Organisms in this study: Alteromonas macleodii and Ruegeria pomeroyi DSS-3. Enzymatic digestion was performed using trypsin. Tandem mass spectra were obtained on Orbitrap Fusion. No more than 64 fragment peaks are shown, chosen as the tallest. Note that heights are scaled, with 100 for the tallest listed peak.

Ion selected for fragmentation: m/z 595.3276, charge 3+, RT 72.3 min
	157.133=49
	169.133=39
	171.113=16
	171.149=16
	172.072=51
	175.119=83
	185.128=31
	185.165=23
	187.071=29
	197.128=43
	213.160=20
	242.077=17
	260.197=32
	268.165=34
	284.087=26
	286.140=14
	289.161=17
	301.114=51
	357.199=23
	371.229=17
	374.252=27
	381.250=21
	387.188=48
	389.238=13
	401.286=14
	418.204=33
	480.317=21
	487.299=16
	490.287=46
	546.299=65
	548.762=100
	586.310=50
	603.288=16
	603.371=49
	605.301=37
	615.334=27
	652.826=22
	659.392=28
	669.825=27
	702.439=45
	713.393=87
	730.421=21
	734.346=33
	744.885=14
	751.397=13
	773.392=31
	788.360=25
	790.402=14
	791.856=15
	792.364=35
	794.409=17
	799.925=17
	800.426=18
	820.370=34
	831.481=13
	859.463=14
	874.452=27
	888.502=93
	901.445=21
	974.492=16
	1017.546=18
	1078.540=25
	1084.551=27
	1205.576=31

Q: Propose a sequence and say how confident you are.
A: VPVALVGSSDEALGDAKR - 90%

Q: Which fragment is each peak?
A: {"169.13": "a2", "175.12": "y1", "197.13": "b2", "268.17": "int(PVA)", "286.14": "int(LGD)", "357.20": "y7-NH3 2+", "374.25": "y3", "381.25": "int(PVAL)", "480.32": "b5", "546.30": "y5", "603.29": "y12 2+", "652.83": "y13 2+", "713.39": "y7-NH3", "730.42": "y7", "744.89": "y15 2+", "859.46": "y8", "974.49": "y9", "1205.58": "y12"}

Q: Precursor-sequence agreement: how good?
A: Computed m/z 595.3231, giving +7.5 ppm error.

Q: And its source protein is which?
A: Glycosyl transferase, WecB/TagA/CpsF family (SPO0851, Q5LV51, Ruegeria pomeroyi), residues 102 to 119.

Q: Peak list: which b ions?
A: b2 and b5.

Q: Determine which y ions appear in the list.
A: y1, y3, y5, y7, y8, y9, y12, y13 and y15.